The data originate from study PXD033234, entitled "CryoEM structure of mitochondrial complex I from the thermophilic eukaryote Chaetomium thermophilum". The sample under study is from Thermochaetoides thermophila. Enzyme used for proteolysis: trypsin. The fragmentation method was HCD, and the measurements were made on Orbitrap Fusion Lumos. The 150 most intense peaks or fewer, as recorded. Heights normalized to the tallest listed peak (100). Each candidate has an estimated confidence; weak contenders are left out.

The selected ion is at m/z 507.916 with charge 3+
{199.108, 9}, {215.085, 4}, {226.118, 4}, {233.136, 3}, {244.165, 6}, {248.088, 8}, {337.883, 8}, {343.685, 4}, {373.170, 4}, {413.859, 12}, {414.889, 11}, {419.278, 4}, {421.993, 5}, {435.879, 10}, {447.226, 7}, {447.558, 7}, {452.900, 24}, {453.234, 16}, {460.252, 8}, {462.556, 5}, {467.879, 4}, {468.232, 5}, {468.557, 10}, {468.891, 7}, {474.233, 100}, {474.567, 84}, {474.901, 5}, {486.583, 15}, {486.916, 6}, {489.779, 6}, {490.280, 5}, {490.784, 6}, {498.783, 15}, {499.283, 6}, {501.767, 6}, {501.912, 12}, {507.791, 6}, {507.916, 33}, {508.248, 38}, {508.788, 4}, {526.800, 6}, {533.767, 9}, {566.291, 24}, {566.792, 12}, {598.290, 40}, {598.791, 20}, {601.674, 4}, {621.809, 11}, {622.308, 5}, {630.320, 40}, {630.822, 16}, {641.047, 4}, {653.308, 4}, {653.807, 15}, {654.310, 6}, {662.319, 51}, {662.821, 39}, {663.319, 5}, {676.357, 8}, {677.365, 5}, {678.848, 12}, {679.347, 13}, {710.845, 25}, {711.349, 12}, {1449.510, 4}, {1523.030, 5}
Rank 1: TPQEM[Oxidation]SRPTTTTR (very strong)
PTMs: oxidation on M5; Chemical formula: C60H104N20O24S; Monoisotopic mass: 1520.7253 Da; Protein match: Fatty acid synthase subunit alpha (CTHT_0037740, G0S866); Neutral mass: 1520.726 Da
Ions assigned:
| m/z | ion |
|---|---|
| 199.108 | b2 |
| 460.252 | y8++ |
| 474.233 | y12+++ |
| 474.567 | y12+++ iso1 |
| 474.901 | y12+++ iso2 |
| 486.583 | p-CH4SO+++ |
| 486.916 | p-CH4SO+++ iso1 |
| 501.767 | y9-CH4SO++ |
| 501.912 | p-H2O+++ |
| 507.916 | p+++ |
| 508.248 | p+++ iso1 |
| 533.767 | y9++ |
| 566.291 | y10-CH4SO++ |
| 566.792 | y10-CH4SO++ iso1 |
| 598.290 | y10++ |
| 598.791 | y10++ iso1 |
| 630.320 | y11-CH4SO++ |
| 630.822 | y11-CH4SO++ iso1 |
| 653.308 | y11-H2O++ |
| 653.807 | y11-NH3++ |
| 654.310 | y11-NH3++ iso1 |
| 662.319 | y11++ |
| 662.821 | y11++ iso1 |
| 663.319 | y11++ iso2 |
| 676.357 | y6 |
| 677.365 | y6 iso1 |
| 678.848 | y12-CH4SO++ |
| 679.347 | y12-CH4SO++ iso1 |
| 710.845 | y12++ |
| 711.349 | y12++ iso1 |